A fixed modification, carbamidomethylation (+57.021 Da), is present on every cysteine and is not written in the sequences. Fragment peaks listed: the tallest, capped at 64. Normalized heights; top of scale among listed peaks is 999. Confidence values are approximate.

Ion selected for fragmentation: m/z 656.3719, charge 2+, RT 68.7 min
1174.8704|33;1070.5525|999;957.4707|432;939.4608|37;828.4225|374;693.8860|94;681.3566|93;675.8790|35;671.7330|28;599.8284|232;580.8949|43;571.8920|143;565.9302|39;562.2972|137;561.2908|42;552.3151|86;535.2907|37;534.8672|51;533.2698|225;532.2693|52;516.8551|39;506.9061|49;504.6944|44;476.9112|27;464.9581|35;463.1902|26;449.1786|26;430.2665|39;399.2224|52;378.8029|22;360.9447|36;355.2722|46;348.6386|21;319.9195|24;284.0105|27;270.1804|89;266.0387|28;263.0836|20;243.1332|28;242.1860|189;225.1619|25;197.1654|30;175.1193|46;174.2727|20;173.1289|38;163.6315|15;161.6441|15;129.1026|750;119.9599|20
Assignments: 175.1193 = y(1)+; 225.1619 = b(2)-NH3+; 242.1860 = b(2)+; 243.1332 = int(LE); 355.2722 = b(3)+; 535.2907 = y(4)-NH3+; 552.3151 = y(4)+; 599.8284 = y(9)++; 681.3566 = y(5)+; 828.4225 = y(6)+; 939.4608 = y(7)-H2O+; 957.4707 = y(7)+; 1070.5525 = y(8)+
Hits:
- IKLEFETYLR: 99%
Modifications: none | Formula: C62H98N14O17 | Calculated monoisotopic mass: 1310.7234 Da | Mass error: +4.4 ppm | Explained intensity: 52% | Bonds covered: 7 of 9 | From protein: DNA repair protein complementing XP-C cells (XPC, Q01831) | Position in protein: 182-191 | Taxon: Homo sapiens | Order not shown by the fragments: T7-L9

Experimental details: Sample from Homo sapiens. Digestion: trypsin. The method of fragmentation was HCD.